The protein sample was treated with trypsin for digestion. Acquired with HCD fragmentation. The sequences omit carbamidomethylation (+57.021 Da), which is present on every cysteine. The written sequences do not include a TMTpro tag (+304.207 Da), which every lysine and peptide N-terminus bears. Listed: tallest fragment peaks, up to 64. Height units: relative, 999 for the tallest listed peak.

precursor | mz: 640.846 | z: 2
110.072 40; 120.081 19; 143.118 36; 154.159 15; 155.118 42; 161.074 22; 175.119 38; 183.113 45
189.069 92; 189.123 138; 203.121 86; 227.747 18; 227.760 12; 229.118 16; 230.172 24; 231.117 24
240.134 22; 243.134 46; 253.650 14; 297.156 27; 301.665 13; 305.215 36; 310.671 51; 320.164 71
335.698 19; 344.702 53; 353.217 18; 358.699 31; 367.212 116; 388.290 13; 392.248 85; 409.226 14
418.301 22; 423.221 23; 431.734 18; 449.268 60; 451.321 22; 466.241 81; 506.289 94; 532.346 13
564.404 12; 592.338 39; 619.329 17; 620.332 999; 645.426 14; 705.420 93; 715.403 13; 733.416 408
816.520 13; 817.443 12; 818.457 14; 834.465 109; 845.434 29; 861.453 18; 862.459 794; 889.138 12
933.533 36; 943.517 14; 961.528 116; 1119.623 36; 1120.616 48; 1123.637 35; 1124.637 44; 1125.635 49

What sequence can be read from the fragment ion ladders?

The precursor ion at m/z 640.846 carries charge 2+, so its neutral mass is 1279.677 Da.

The b ladder begins at 1.007 (a proton) and is read from the N-terminus:
b1 392.248: +391.241 = S with the terminal +304.21
b2 449.268: +57.020 = G
b3 506.289: +57.021 = G
b4 620.332: +114.043 = N
b5 733.416: +113.084 = L/I
b6 862.459: +129.043 = E
b7 961.528: +99.069 = V
Mass difference, last b ion to MH+ minus H2O: 301.15 = residues not identified by this step

From these steps alone: SGGNLEV<301.15>. L is written for L/I.

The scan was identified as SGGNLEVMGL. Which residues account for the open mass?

MGL weighs 301.146, for the gap of 301.15.
Its calculated mass is 1279.677 Da, and the precursor gives 1279.677.

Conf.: 99%
Ion assignments:
y2	189.123
y3	320.164
b1	392.248
b2	449.268
b3	506.289
b4	620.332
b5	733.416
b6	862.459
b7	961.528
b5-H2O	715.403
b6-NH3	845.434
b7-H2O	943.517
a4	592.338
a5	705.420
a6	834.465
a7	933.533
internal MG-CO	161.074
internal MG	189.069
internal VM-CO	203.121
internal EV	229.118
internal VM	231.117
internal LE	243.134
cleaved tag	305.215